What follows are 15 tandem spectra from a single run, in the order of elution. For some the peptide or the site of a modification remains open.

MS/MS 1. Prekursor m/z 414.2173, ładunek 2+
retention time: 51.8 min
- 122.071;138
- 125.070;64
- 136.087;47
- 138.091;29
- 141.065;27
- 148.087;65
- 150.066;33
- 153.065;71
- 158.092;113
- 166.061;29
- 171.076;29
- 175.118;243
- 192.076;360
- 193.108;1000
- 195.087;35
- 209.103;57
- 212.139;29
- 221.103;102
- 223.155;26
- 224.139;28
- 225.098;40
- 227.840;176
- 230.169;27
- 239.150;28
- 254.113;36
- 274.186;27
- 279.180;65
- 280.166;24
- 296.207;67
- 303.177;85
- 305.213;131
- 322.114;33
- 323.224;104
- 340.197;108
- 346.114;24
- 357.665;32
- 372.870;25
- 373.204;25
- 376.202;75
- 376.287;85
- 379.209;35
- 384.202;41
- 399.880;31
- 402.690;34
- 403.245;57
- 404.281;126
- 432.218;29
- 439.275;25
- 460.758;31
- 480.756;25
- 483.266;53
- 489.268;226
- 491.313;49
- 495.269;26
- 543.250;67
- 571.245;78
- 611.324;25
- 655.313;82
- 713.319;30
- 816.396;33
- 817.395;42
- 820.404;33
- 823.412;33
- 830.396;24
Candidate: no peptide assigned

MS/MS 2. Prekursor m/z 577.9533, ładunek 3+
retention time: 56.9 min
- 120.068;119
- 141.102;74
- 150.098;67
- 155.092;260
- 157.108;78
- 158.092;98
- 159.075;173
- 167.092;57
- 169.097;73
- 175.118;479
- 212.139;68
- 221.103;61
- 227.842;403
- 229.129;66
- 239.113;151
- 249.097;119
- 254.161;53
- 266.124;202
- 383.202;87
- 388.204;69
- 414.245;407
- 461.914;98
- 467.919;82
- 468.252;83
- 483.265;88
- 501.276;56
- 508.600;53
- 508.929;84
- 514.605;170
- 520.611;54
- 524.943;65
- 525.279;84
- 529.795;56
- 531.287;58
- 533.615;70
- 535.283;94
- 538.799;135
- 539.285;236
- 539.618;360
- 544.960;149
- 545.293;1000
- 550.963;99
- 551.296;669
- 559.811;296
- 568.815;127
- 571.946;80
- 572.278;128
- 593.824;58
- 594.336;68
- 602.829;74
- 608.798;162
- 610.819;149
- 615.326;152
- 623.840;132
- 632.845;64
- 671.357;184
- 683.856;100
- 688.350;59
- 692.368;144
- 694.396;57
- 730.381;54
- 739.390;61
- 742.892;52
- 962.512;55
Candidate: not identified

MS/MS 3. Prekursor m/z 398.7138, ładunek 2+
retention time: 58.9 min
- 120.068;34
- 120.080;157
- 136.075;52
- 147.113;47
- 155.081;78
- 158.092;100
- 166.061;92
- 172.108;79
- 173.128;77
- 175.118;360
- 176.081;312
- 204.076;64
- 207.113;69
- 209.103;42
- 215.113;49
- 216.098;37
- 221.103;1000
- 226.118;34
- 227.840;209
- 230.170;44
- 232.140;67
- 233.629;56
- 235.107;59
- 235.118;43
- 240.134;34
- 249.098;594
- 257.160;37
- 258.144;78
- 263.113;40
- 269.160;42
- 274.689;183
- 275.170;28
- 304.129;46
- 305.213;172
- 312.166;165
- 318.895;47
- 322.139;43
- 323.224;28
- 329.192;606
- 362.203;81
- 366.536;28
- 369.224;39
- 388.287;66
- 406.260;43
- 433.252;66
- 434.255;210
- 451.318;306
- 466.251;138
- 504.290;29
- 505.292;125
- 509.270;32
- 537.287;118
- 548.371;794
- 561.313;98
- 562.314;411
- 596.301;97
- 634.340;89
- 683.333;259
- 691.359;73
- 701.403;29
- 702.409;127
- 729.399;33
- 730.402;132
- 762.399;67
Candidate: unknown
Seems to contain ions of: (tmtpro)-EAGPAHPGR, 3+, precursor 399.22. Ions: 175.118 = y1 | 232.140 = y2 | 329.192 = y3 | 466.251 = y4 | 505.292 = b2 | 537.287 = y5 | 562.314 = b3 | 634.340 = y6 | 691.359 = y7 | 730.402 = b5 | 762.399 = y8

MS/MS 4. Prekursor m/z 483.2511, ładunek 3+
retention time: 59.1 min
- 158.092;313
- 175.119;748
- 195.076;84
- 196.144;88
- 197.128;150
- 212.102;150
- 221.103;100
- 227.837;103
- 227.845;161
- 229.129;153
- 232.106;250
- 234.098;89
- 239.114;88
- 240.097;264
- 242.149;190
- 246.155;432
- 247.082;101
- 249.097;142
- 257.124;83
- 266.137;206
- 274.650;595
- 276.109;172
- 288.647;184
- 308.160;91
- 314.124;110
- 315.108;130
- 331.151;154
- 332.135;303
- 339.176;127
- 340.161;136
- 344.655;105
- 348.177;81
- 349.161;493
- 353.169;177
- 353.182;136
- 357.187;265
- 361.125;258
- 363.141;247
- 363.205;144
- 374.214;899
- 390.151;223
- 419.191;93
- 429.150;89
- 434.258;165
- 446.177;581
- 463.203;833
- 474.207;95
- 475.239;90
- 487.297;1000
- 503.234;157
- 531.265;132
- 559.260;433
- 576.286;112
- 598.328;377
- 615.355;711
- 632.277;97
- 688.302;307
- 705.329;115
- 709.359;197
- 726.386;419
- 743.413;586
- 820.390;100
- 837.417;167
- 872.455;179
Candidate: unassigned

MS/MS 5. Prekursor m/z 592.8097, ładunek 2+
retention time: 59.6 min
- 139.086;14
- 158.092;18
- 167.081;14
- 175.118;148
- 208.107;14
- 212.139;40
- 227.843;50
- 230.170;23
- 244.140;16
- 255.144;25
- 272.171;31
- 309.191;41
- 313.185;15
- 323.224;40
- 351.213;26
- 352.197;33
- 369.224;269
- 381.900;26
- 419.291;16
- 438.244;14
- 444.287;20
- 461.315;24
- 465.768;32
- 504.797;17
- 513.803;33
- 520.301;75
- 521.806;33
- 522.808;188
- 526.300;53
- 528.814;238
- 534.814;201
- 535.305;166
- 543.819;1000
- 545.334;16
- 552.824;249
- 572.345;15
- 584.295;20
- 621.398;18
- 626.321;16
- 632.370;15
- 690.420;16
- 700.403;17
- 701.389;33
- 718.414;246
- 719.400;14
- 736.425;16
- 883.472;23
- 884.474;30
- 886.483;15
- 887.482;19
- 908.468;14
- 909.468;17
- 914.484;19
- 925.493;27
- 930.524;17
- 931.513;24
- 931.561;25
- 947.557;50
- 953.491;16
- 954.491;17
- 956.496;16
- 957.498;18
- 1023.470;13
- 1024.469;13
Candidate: (tmtpro)-RTSS(ph)PPR (tentative, 50%); alternatively another sequence or form (tentative, 50%)
Annotated peaks: 175.118 = y1 | 272.171 = y2 | 369.224 = y3 | 461.315 = b1 | 158.092 = y1-NH3 | 255.144 = y2-NH3 | 351.213 = y3-H2O | 352.197 = y3-NH3 | 438.244 = y4-H3PO4 | 626.321 = y6-H3PO4 | 545.334 = b2-NH3 | 632.370 = b3-NH3 | 718.414 = b4-H3PO4 | 621.398 = a3 | 543.819 = prec-H3PO4++ | 584.295 = prec-NH3++

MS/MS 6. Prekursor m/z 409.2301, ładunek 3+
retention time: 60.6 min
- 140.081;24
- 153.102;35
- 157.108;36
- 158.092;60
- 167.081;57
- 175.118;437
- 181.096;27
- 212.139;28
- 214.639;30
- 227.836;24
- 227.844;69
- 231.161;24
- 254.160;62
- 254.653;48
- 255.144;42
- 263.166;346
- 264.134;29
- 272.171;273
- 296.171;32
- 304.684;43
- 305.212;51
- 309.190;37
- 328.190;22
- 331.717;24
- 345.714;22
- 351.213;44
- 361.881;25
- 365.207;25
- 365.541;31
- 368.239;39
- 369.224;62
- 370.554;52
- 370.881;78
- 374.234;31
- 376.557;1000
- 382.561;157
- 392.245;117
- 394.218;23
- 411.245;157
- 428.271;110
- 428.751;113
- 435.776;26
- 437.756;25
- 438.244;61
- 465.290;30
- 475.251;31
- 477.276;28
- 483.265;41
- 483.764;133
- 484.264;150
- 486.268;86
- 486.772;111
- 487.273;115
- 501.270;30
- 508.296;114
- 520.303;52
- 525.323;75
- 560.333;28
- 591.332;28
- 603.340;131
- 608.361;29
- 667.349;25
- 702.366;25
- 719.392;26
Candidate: no reliable match

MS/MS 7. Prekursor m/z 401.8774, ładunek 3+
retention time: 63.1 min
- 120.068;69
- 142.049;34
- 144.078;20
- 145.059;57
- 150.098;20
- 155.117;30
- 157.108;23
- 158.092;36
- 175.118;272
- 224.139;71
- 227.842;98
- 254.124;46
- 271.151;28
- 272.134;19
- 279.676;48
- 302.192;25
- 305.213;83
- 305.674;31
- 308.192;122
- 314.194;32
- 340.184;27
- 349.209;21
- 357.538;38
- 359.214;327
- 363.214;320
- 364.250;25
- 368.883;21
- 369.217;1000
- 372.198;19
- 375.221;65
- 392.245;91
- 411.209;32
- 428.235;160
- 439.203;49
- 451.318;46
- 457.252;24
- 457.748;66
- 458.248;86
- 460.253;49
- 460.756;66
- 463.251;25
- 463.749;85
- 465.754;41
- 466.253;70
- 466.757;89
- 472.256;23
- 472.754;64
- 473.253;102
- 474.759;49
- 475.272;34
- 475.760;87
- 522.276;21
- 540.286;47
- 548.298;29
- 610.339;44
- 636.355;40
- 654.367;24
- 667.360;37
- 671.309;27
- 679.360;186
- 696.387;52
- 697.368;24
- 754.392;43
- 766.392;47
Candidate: (tmtpro)-SS(ph)SLNRR (speculative, 35%); alternatively (tmtpro)-SSS(ph)LNRR (speculative, 5%); alternatively another sequence or form (tentative, 60%)
The peaks do not settle the modification site.
Annotated peaks (first sequence): 175.118 = y1 | 279.676 = y4++ | 392.245 = b1 | 157.108 = y1-H2O | 158.092 = y1-NH3 | 314.194 = y2-NH3 | 428.235 = y3-NH3 | 548.298 = b3-H3PO4 | 364.250 = a1 | 369.217 = prec-H3PO4+++ | 305.213 = cleaved tag

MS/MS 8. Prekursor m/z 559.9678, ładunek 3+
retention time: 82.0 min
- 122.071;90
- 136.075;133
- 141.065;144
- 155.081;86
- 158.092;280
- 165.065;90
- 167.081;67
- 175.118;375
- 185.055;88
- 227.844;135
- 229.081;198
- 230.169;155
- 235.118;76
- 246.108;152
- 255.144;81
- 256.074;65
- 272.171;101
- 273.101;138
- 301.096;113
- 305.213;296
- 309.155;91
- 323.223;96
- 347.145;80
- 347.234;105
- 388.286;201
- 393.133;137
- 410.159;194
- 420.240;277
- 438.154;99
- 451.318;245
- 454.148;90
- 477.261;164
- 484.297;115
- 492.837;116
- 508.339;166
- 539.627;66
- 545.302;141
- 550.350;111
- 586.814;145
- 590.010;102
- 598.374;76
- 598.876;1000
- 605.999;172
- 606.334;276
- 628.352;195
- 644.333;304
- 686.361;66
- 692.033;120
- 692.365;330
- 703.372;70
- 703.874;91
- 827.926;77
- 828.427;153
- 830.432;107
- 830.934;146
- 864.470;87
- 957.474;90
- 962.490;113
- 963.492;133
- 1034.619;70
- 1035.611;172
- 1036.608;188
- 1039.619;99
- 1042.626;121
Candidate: no confident match

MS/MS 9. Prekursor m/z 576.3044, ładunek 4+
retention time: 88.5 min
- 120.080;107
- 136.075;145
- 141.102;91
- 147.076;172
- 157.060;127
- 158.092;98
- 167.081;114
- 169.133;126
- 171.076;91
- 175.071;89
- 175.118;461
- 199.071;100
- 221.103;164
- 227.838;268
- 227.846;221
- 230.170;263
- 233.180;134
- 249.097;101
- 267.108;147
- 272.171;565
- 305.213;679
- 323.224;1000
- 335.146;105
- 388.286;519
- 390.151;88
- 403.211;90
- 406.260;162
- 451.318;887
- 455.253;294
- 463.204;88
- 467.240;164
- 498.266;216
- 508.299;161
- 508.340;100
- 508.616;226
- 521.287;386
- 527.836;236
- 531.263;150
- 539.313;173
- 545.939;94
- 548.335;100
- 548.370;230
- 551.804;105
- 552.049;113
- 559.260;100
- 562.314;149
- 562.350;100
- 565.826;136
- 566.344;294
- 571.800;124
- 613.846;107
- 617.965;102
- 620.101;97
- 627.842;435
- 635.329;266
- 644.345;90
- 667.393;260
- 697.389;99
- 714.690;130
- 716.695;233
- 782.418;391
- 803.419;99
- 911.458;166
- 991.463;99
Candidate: unknown

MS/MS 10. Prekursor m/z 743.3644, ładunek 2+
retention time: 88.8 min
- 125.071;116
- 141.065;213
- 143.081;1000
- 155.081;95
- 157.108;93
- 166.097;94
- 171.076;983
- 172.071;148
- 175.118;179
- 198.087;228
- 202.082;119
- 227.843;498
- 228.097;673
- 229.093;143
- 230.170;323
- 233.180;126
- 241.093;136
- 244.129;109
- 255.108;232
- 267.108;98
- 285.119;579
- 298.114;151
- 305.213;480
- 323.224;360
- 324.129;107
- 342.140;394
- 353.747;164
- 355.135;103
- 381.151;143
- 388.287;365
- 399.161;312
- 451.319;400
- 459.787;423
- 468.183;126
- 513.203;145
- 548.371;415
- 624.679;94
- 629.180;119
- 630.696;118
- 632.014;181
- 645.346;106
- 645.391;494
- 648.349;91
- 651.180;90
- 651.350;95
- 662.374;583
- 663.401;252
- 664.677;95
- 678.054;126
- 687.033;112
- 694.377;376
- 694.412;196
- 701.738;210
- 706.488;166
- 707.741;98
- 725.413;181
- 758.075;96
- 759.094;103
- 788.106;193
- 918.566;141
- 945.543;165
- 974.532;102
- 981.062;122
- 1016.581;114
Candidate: not identified

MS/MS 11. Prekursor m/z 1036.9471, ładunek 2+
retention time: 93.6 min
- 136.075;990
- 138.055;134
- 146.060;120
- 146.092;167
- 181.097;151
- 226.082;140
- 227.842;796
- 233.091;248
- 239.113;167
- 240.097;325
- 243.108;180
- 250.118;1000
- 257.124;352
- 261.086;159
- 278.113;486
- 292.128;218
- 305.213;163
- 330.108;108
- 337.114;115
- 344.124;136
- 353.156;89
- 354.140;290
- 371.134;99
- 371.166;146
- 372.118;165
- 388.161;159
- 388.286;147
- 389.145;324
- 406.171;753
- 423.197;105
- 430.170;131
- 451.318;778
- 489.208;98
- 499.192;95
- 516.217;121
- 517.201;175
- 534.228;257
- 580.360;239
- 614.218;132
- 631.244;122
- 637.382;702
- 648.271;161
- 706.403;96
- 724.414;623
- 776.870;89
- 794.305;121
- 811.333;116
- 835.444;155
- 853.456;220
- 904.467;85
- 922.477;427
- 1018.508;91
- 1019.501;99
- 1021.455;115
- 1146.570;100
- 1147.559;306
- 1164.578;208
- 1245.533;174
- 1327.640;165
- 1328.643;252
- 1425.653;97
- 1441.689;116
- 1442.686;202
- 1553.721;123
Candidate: unidentified

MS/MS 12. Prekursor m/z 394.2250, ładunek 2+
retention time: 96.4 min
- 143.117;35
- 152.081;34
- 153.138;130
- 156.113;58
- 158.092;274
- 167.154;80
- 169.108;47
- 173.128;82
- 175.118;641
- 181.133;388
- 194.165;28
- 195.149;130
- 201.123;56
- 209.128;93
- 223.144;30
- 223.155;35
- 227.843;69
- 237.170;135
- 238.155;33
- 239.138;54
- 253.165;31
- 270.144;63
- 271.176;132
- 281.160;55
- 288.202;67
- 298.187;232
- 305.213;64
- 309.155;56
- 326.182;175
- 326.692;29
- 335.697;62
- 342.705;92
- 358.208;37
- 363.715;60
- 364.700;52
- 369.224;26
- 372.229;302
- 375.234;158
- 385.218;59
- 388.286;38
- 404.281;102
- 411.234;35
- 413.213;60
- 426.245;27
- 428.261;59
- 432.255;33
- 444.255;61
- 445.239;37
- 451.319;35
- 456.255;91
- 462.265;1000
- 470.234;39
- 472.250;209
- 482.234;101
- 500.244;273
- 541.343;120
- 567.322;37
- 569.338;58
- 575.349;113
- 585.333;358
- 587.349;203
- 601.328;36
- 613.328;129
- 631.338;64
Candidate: unidentified

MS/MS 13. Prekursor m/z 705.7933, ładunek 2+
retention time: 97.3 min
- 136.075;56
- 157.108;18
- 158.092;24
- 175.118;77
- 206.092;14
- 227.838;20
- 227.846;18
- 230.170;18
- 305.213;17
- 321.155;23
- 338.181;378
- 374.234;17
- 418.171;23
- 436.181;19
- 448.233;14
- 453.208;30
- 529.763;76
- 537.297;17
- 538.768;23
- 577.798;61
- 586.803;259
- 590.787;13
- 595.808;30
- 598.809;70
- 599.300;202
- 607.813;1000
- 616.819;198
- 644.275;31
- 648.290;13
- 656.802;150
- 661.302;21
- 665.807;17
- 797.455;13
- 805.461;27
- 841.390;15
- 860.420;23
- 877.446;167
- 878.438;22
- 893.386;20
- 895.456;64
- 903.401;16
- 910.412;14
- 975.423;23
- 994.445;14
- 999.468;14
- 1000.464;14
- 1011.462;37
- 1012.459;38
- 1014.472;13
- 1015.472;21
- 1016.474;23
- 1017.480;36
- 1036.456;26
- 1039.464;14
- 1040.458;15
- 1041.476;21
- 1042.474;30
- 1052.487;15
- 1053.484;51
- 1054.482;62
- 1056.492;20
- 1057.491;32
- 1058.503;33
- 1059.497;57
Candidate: (tmtpro)-S(ph)YS(ph)RDYR (tentative, 45%); alternatively another sequence or form (tentative, 55%)
Annotated peaks: 175.118 = y1 | 338.181 = y2 | 453.208 = y3 | 157.108 = y1-H2O | 158.092 = y1-NH3 | 321.155 = y2-NH3 | 436.181 = y3-NH3 | 841.390 = y6-H3PO4 | 537.297 = b2-H3PO4 | 975.423 = b5-H3PO4 | 656.802 = prec-H3PO4++ | 136.075 = immonium Y | 305.213 = cleaved tag

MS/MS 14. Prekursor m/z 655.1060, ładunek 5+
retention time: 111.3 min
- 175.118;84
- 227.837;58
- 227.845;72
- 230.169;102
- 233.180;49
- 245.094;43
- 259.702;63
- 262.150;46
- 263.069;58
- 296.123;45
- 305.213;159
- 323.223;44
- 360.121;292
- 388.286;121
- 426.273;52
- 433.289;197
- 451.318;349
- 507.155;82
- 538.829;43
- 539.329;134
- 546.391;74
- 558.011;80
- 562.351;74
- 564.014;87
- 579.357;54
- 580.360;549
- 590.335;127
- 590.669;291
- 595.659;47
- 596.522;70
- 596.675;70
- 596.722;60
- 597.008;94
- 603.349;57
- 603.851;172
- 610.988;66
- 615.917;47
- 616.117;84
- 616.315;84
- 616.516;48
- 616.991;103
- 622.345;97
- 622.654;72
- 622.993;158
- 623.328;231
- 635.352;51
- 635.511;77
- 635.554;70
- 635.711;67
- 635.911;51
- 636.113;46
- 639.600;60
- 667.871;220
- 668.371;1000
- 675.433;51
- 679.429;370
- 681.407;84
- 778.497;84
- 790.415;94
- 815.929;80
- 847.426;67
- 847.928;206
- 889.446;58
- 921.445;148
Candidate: no confident match

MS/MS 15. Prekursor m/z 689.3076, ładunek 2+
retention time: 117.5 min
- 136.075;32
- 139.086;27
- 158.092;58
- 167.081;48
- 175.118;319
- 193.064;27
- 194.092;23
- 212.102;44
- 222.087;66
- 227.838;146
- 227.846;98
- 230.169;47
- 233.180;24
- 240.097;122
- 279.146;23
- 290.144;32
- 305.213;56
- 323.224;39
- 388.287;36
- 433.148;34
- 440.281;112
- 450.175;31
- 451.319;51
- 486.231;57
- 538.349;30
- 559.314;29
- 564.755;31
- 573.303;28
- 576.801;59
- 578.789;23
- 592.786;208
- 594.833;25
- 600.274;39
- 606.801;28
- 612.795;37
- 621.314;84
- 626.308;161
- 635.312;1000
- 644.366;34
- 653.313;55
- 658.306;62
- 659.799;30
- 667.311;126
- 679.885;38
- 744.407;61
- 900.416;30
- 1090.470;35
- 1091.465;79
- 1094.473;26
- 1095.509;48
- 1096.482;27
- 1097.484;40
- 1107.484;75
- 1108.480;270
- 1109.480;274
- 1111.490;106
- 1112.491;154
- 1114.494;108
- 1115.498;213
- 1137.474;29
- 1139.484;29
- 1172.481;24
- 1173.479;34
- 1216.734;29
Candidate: none found

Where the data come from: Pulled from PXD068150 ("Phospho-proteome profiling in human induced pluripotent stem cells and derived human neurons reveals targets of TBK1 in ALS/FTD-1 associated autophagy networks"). Sample from Homo sapiens. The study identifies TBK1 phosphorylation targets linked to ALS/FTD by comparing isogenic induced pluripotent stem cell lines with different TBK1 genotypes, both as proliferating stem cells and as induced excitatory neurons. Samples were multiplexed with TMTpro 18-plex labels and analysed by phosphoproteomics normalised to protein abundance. Sample details: method: TMTpro 18-plex, Orbitrap HCD MS2. Proteolysis was carried out with trypsin. The spectra were recorded with HCD fragmentation.